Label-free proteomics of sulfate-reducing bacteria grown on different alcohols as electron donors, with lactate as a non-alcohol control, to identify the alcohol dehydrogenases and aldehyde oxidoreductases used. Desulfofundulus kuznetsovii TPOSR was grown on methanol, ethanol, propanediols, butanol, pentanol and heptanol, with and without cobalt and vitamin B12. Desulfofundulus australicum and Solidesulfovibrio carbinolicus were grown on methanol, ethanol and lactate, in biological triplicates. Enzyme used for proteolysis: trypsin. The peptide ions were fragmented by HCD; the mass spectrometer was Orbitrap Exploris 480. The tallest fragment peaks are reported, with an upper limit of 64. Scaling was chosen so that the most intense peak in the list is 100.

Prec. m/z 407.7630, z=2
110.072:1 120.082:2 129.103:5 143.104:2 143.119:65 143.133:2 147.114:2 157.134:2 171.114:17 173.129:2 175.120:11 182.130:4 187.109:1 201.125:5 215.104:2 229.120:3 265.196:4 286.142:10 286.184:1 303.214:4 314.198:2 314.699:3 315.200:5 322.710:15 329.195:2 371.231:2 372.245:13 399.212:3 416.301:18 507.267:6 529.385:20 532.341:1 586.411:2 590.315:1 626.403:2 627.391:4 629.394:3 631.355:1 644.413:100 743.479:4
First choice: AVDILKR
Match confidence: 99%
Elemental formula: C36H67N11O10
Matched intensity: 85%
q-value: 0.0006
Source protein: MBOAT family protein (C3Y92_03540, A0A4P6HGY3)
Protein positions: 407-413
Observed mass: 813.511 Da
Interpreted peaks: 644.413 [y5], 143.119 [a2], 529.385 [y4], 416.301 [y3], 171.114 [b2], 322.710 [y5^2+], 372.245 [y6^2+], 175.120 [y1], 286.142 [b3], 201.125 [internal DI-CO], 627.391 [y5-NH3], 303.214 [y2], 743.479 [y6], 265.196 [y4^2+], 229.120 [internal DI], 215.104 [internal VD], 314.198 [y5-NH3^2+], 626.403 [y5-H2O], 187.109 [internal VD-CO]